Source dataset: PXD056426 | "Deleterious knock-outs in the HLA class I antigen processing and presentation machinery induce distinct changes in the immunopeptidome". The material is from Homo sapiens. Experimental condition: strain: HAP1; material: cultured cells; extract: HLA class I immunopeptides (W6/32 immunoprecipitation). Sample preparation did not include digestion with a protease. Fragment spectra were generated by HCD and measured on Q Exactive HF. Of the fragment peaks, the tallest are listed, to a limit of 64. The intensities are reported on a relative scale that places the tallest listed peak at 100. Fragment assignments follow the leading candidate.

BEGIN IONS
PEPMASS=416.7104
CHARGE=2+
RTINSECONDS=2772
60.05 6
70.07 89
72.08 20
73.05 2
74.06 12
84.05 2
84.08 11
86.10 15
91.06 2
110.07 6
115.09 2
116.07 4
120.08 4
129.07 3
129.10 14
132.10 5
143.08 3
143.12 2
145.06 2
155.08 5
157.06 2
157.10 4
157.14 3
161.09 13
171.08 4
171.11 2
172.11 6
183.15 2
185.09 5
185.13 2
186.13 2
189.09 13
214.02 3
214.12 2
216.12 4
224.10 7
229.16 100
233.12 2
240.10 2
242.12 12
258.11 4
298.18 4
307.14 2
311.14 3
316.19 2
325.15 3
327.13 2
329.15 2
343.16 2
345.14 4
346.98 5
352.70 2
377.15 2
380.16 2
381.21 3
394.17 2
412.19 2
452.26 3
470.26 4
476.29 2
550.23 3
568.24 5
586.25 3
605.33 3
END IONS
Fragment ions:
y1 +L	132.10
y2 +P	229.16
y3 +S	316.19
y5 +PG	470.26
b2 +TS	189.09
y3-H2O	298.18
y5-H2O	452.26
b2-H2O	171.08
b3-H2O	258.11
b4-H2O	345.14
b7-H2O	586.25
a1	74.06
a2	161.09
int. GS	145.06
int. PG	155.08
int. SP-CO	157.10
int. SP	185.09
int. SPG-H2O	224.10
int. SPG	242.12
int. SSPG	329.15
imm(S)	60.05
imm(P)	70.07
imm(L/I)	86.10
Leading candidate: TSSSPGSPL
Confidence: uncertain
Also possible: TSSSPGSPI [uncertain]
The sequence fits with Ile and with Leu.